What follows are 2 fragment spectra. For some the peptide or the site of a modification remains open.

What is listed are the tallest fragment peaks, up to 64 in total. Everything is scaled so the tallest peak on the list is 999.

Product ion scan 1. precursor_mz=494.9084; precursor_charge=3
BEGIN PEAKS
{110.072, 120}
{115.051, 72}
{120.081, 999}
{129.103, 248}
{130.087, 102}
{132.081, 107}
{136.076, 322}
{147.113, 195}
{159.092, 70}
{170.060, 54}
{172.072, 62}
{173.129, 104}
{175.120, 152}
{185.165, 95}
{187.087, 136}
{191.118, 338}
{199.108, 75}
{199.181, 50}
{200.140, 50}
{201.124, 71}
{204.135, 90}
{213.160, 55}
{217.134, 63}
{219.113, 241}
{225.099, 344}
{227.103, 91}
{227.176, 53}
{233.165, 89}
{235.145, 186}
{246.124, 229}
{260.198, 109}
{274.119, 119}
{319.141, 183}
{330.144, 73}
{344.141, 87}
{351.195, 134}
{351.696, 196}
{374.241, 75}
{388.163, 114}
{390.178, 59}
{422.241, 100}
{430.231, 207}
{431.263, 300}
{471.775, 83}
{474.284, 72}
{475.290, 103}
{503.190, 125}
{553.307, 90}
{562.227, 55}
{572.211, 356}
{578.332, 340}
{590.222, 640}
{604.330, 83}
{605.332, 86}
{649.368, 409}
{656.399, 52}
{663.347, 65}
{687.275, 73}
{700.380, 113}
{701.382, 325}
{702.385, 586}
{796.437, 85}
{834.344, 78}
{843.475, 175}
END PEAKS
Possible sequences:
* SHYDSPFAFGNLK, 75%
Ion assignments: 120.081: imm(F); 590.222: b5; 649.368: y6; 572.211: b5-H2O; 225.099: b2; 578.332: y5; 191.118: FA-CO internal; 136.076: imm(Y); 431.263: y4; 129.103: y1-H2O; 219.113: FA internal; 147.113: y1; 319.141: FGN internal; 503.190: b4; 110.072: imm(H); 388.163: b3; 260.198: y2; 130.087: y1-NH3; 344.141: b6 2+; 796.437: y7; 834.344: b7; 374.241: y3; 687.275: b6; 172.072: GN internal; 390.178: AFGN internal; 562.227: a5

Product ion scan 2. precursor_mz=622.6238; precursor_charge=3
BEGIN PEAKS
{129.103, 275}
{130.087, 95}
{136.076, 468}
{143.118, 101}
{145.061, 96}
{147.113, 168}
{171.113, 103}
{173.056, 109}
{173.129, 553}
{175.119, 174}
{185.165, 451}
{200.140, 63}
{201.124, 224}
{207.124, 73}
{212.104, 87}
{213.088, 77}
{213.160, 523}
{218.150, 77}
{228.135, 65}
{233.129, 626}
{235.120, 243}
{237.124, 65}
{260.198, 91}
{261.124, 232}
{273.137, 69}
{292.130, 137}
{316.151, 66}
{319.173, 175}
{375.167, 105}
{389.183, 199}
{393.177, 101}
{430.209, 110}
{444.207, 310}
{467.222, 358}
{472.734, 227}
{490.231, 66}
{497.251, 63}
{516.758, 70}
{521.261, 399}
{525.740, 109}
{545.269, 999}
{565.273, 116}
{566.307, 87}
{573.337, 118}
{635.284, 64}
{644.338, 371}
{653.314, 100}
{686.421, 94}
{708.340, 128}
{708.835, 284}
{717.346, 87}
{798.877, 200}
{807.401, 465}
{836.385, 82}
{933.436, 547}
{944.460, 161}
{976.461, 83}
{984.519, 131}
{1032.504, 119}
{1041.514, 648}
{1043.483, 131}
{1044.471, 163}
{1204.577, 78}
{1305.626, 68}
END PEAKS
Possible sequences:
* GDPYQTYPHYVPEGSR, 75%
Ion assignments: 545.269: y5; 1041.514: y9; 233.129: PY-CO internal; 136.076: imm(Y); 807.401: y7; 521.261: y9 2+; 644.338: y6; 708.835: y12-NH3 2+; 235.120: PH internal; 261.124: PY internal; 472.734: y8 2+; 798.877: y13 2+; 389.183: PYQ internal; 319.173: y3; 175.119: y1; 944.460: y8; 292.130: YQ internal; 708.340: y12-H2O 2+; 565.273: y14 3+; 430.209: y4-H2O; 173.056: b2; 375.167: YQT-H2O internal; 393.177: YQT internal; 653.314: y11 2+; 145.061: a2; 717.346: y12 2+; 1204.577: y10; 213.088: DP internal; 207.124: PH-CO internal; 273.137: y5 2+; 1305.626: y11; 490.231: PYQT internal; 497.251: PHYV internal

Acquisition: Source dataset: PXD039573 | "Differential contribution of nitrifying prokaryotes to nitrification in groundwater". The sample: material: groundwater filter biomass (0.2 µm); setting: karstic carbonate rock aquifer groundwater; extract: phenol-chloroform protein extract, in-gel tryptic digest. The digestion used trypsin. MS instrument: Q Exactive HF | fragmentation: HCD.